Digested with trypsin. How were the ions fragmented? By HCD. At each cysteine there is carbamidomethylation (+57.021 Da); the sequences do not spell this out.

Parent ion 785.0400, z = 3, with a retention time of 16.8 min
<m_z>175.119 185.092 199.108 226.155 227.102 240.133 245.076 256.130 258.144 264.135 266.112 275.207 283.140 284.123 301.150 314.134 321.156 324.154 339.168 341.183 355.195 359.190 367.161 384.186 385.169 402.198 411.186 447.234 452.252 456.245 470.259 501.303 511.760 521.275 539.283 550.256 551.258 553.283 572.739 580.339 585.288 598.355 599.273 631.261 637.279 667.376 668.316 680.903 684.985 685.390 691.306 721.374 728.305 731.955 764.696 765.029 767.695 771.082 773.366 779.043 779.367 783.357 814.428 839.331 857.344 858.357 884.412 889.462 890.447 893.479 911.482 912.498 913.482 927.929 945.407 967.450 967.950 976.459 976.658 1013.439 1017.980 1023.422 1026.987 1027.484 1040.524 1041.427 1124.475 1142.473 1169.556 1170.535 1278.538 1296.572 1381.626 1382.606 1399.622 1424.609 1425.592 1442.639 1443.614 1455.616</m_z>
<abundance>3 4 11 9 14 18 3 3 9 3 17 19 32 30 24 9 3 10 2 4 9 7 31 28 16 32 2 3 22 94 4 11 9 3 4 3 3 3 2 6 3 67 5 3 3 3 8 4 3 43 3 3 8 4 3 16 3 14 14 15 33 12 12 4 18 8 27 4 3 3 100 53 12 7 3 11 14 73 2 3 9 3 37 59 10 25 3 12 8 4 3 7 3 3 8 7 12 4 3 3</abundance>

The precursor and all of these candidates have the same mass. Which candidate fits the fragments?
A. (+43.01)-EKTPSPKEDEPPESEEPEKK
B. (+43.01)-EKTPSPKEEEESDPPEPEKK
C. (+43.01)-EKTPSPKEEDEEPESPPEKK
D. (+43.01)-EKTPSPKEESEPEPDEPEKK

Option: C; peptide: (+43.01)-EKTPSPKEEDEEPESPPEKK. Matched b and y ions stand at 10 for A, 8 for B, 16 for C and 8 for D.

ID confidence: almost certain, 99%
Assigned peaks: 185.09 (internal-PS), 199.11 (internal-TP), 226.16 (internal-PK), 227.10 (internal-EP), 240.13 (internal-KE-H2O), 245.08 (internal-ED), 258.14 (internal-KE), 275.21 (y2), 283.14 (b2-H2O), 284.12 (b2-NH3), 301.15 (b2), 314.13 (internal-PES), 324.15 (internal-PPE), 355.20 (internal-PKE), 384.19 (b3-H2O), 385.17 (b3-NH3), 402.20 (b3), 411.19 (internal-PESP), 452.25 (internal-PPEK), 456.25 (y8++), 501.30 (y4), 511.76 (y9-H2O++), 539.28 (internal-PSPKE), 580.34 (y5-H2O), 585.29 (y10++), 598.36 (y5), 637.28 (internal-PESPPE), 667.38 (y6-H2O), 685.39 (y6), 728.31 (internal-PKEEDE), 779.37 (parent-NH3+++), 814.43 (y7), 884.41 (y15++), 893.48 (y8-H2O), 911.48 (y8), 927.93 (y16++), 967.45 (y17-H2O++), 967.95 (y17-NH3++), 976.46 (y17++), 1017.98 (y18-H2O++), 1026.99 (y18++), 1027.48 (y18++ isotope), 1040.52 (y9), 1424.61 (b12-H2O), 1425.59 (b12-NH3), 1442.64 (b12)